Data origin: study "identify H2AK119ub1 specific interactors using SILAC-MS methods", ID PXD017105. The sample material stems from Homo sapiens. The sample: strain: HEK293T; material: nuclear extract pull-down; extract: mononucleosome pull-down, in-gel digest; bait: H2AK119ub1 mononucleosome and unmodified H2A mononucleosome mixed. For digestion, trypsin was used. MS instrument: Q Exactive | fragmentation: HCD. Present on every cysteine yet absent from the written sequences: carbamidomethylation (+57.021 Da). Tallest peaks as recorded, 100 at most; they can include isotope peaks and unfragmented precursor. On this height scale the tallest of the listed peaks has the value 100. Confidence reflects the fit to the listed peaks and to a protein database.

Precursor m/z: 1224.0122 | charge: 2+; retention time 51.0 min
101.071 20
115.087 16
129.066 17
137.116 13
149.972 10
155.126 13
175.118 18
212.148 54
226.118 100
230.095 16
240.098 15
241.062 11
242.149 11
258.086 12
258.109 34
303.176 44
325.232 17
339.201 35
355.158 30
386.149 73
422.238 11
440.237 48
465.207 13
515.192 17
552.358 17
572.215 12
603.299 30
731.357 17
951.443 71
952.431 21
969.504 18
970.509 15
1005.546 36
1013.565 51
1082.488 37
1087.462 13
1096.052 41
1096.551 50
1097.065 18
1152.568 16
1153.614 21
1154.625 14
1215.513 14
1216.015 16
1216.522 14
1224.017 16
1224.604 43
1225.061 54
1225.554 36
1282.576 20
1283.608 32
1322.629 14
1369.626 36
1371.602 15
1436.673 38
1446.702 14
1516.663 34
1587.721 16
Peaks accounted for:
386.149: b3+
951.443: y7+
440.237: y3+
303.176: y2+
1082.488: y8+
1369.626: y11+
603.299: y4+
355.158: int(PQE)
101.071: Q immonium
1282.576: y10+
175.118: y1+
731.357: y5+
515.192: b4+
1216.015: prec-NH3++ iso1
1224.017: prec++
230.095: a2+
1587.721: y13+
1216.522: prec-NH3++ iso2
1215.513: prec-NH3++
258.086: b2+
572.215: b5+
Matches:
  CPQEGCGAAFSSLMGYQYHQR (90%)
Formula: C103H151N31O33S3
Calculated monoisotopic mass: 2446.0253 Da
Precursor error: -6.3 ppm
Backbone bonds with an ion: 14 of 20
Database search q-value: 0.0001
Source protein: Zinc finger protein 512B (ZNF512B, Q96KM6)
Residues: 596-616
Stretches of unproven order: C1-P2, C6-A8, A9-F10, S12-L13, G15-Y16